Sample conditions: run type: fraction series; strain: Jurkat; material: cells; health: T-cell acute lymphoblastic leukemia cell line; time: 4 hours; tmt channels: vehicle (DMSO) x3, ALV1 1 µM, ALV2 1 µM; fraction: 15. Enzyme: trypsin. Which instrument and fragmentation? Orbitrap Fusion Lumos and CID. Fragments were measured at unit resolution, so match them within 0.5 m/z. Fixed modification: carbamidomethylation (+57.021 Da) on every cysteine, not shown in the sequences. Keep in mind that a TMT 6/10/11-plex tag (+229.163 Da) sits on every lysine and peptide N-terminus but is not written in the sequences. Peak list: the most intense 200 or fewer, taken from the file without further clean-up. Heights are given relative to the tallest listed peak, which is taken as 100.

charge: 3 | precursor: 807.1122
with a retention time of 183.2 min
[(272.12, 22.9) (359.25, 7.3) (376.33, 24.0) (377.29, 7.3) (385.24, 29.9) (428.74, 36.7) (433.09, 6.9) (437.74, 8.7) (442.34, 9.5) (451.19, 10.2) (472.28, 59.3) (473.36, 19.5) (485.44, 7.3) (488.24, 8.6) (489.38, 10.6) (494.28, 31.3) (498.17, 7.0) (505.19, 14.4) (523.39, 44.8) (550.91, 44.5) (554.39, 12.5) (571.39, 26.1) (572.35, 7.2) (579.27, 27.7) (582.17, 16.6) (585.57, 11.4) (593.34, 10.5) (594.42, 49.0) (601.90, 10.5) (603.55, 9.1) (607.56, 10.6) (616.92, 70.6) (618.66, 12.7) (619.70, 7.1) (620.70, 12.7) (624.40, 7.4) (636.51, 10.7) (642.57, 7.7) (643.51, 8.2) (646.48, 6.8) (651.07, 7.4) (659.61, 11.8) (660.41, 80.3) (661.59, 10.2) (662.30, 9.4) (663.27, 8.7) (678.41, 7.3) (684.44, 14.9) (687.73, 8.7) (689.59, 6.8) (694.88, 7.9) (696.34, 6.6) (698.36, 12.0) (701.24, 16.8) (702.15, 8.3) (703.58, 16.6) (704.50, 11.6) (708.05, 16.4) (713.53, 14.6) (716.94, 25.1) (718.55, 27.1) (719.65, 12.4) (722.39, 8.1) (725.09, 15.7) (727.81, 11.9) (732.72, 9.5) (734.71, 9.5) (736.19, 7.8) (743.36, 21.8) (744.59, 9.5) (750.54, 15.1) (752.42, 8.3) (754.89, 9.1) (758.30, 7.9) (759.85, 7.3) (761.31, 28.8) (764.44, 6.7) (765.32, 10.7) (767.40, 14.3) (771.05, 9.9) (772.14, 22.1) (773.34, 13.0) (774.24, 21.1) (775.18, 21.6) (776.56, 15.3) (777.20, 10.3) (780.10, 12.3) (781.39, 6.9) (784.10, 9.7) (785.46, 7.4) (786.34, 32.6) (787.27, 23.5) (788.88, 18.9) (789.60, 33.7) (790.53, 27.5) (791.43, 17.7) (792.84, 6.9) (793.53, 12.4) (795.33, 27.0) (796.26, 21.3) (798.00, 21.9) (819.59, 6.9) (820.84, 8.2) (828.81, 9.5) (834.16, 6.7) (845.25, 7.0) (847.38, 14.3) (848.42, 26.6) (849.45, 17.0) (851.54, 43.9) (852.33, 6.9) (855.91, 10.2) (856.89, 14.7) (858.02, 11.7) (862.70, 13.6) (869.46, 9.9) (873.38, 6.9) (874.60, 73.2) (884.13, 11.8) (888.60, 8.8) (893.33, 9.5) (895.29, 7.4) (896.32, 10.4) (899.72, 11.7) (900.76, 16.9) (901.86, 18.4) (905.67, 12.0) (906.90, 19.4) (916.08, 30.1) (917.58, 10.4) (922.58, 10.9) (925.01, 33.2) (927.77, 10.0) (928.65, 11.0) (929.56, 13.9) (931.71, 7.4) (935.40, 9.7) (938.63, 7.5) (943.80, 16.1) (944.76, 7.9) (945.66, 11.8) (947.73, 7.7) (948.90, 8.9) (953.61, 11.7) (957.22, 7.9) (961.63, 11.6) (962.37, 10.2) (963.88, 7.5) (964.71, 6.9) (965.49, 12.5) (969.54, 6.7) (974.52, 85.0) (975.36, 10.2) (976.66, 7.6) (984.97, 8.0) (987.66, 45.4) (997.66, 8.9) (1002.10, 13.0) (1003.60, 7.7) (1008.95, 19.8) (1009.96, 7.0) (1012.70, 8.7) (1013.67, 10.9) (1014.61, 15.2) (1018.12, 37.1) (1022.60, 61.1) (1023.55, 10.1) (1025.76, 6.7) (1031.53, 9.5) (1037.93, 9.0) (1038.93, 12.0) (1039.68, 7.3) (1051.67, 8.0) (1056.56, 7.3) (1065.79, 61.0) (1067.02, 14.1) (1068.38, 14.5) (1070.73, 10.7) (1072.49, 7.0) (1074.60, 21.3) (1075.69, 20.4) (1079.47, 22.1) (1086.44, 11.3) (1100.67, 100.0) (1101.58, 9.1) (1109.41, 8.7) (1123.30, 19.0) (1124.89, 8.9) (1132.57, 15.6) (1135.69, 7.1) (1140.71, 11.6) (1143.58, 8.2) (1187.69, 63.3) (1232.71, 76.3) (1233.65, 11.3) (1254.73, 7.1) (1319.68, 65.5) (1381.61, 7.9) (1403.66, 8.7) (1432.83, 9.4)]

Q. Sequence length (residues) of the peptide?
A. Length: 21 residues.

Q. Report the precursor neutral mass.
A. (m/z − 1.00728) × 3 = 2418.315 Da.

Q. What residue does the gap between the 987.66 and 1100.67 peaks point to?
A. Between the peaks lies a gap of 113.01, matching leucine or isoleucine (L/I), for which the residue mass is 113.08.

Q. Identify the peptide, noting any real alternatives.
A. {"QASSGTIILSPAM[Oxidation]QAFVSLPR": "99%"}

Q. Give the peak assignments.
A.
y2: 272.12
y3: 385.24
y4: 472.28
y4 isotope: 473.36
y5-NH3: 554.39
y5: 571.39
y5 isotope: 572.35
b10(2+): 594.42
y11(2+): 616.92
b5 or y12(2+): 660.41
b12(2+): 678.41
y13(2+): 716.94
y14-H2O(2+): 764.44
y7: 789.60
b15(2+): 851.54
b7: 874.60
b16-H2O(2+): 916.08
y8: 917.58
b16(2+): 925.01
b8-H2O: 969.54
b17(2+): 974.52
b8: 987.66
b18(2+): 1018.12
y20(2+): 1031.53
b19-H2O(2+): 1065.79
b19(2+): 1074.60
b9: 1100.67
b9 isotope: 1101.58
b20(2+): 1123.30
y10: 1135.69
b10: 1187.69
y11: 1232.71
y11 isotope: 1233.65
y12: 1319.68
y13: 1432.83

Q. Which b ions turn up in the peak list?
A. b7, b8, b9, b10, b12, b15, b16, b17, b18, b19 and b20.

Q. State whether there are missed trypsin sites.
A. Count: 0.

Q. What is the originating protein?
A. Nck-associated protein 1-like (NCKAP1L, P55160), residues 800 to 820.

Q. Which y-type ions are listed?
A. y2, y3, y4, y5, y7, y8, y10, y11, y12, y13 and y20.